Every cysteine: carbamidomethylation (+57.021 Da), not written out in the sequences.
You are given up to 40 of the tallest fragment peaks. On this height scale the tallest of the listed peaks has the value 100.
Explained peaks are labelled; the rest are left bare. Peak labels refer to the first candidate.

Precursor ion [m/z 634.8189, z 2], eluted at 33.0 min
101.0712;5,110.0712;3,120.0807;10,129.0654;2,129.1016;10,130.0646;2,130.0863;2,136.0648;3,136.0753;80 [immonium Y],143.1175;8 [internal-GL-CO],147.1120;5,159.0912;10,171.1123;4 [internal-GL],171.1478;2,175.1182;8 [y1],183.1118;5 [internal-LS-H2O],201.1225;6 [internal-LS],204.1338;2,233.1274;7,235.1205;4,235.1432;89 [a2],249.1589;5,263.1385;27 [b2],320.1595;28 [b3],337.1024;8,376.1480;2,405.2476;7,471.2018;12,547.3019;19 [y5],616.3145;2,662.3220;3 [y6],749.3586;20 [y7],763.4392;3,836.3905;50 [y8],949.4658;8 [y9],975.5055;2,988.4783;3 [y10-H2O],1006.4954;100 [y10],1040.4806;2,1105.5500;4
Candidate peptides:
1. YVGLSSDAMGLR (prob. 99%)
Modified residues: none
Chemical formula: C54H89N15O18S
Calculated mass: 1267.6231 Da
Intensity explained: 80%
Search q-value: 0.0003
Observed mass: 1267.623 Da

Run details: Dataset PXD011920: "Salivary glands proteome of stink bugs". Comparative proteomics of salivary glands from two phytophagous stink bugs, the invasive brown marmorated stink bug and the native southern green stink bug, to characterise salivary proteins potentially involved in plant-insect interactions. Salivary glands were dissected from mature females of each species and analysed by LC-MS/MS. Recorded for this sample: material: salivary glands (mature females); extract: soluble protein, trypsin digest. For digestion, trypsin was used. Measured on Q Exactive Plus.